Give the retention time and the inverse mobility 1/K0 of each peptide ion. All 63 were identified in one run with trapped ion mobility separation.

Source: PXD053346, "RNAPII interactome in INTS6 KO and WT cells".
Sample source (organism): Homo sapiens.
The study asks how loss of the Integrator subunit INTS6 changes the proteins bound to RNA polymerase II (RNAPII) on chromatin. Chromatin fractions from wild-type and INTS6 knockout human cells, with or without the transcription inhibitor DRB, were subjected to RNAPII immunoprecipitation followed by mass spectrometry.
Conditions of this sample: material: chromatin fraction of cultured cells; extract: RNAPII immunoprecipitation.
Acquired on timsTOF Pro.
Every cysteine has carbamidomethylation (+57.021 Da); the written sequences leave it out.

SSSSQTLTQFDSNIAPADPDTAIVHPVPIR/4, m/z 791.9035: 31.8 min, 1/K0 1.021
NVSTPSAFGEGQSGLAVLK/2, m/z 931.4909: 29.5 min, 1/K0 1.105
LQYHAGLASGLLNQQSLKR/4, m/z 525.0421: 23.3 min, 1/K0 0.856
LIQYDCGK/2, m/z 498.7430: 12.9 min, 1/K0 0.825
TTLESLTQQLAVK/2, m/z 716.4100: 31.9 min, 1/K0 0.998
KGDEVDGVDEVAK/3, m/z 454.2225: 12.0 min, 1/K0 0.750
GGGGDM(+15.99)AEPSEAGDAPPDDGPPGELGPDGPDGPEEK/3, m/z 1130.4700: 20.7 min, 1/K0 1.015
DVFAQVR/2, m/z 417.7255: 19.1 min, 1/K0 0.769
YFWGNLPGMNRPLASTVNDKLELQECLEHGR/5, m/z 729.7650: 34.0 min, 1/K0 0.953
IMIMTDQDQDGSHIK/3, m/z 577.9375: 18.1 min, 1/K0 0.820
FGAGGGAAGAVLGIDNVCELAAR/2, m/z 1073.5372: 35.7 min, 1/K0 1.190
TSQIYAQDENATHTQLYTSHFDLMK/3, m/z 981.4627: 26.1 min, 1/K0 1.085
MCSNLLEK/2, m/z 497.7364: 16.3 min, 1/K0 0.845
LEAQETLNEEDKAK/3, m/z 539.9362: 12.1 min, 1/K0 0.814
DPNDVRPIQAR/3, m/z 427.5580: 11.1 min, 1/K0 0.756
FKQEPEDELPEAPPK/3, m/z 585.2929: 17.2 min, 1/K0 0.820
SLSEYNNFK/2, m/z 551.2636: 16.9 min, 1/K0 0.844
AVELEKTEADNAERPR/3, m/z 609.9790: 10.8 min, 1/K0 0.875
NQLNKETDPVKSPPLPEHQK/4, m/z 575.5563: 13.1 min, 1/K0 0.861
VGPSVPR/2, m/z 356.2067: 11.1 min, 1/K0 0.693
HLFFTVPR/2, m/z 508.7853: 25.4 min, 1/K0 0.861
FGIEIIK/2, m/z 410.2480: 28.7 min, 1/K0 0.747
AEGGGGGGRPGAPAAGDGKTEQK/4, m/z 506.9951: 5.4 min, 1/K0 0.803
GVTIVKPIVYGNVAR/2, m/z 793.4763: 23.5 min, 1/K0 1.054
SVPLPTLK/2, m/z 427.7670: 23.8 min, 1/K0 0.770
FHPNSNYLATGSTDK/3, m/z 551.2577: 14.8 min, 1/K0 0.775
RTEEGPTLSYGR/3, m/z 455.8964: 12.9 min, 1/K0 0.764
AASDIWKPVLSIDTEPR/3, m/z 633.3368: 32.0 min, 1/K0 0.897
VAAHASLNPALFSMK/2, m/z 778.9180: 26.3 min, 1/K0 1.042
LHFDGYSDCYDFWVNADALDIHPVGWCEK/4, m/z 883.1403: 41.4 min, 1/K0 1.001
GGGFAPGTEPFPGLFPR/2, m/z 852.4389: 37.9 min, 1/K0 1.049
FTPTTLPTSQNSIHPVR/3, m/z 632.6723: 20.8 min, 1/K0 0.854
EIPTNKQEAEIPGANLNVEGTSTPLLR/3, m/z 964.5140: 29.8 min, 1/K0 0.995
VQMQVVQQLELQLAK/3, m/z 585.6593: 37.8 min, 1/K0 0.839
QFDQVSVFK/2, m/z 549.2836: 24.4 min, 1/K0 0.864
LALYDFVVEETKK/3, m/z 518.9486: 34.6 min, 1/K0 0.786
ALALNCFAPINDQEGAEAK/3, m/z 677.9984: 30.6 min, 1/K0 0.871
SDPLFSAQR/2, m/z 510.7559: 18.7 min, 1/K0 0.815
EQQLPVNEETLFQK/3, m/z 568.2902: 28.3 min, 1/K0 0.824
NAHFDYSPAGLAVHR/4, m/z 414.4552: 19.5 min, 1/K0 0.740
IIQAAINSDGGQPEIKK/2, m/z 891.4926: 16.2 min, 1/K0 1.117
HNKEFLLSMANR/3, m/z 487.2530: 19.5 min, 1/K0 0.792
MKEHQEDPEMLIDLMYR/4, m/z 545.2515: 33.0 min, 1/K0 0.821
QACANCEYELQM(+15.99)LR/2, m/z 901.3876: 21.7 min, 1/K0 1.060
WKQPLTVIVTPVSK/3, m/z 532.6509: 27.6 min, 1/K0 0.806
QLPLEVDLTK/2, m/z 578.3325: 29.8 min, 1/K0 0.880
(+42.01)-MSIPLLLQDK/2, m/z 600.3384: 35.1 min, 1/K0 0.885
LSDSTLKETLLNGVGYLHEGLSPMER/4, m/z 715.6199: 38.7 min, 1/K0 0.923
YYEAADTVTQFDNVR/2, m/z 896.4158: 25.4 min, 1/K0 1.064
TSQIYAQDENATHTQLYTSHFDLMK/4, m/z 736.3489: 26.1 min, 1/K0 0.950
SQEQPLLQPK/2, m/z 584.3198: 15.4 min, 1/K0 0.928
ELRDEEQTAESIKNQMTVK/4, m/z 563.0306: 21.4 min, 1/K0 0.859
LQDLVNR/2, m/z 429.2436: 13.9 min, 1/K0 0.778
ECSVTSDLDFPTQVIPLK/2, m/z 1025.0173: 38.4 min, 1/K0 1.158
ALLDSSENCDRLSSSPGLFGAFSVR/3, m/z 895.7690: 36.0 min, 1/K0 0.965
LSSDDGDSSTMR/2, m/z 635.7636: 8.1 min, 1/K0 0.876
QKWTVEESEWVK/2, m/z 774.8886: 22.8 min, 1/K0 0.981
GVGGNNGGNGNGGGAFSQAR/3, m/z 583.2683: 11.2 min, 1/K0 0.866
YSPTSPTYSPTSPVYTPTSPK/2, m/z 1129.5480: 22.8 min, 1/K0 1.170
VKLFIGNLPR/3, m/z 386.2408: 26.8 min, 1/K0 0.704
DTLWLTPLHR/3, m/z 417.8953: 30.2 min, 1/K0 0.708
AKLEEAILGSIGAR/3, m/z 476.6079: 29.4 min, 1/K0 0.782
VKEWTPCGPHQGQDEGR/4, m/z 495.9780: 11.1 min, 1/K0 0.745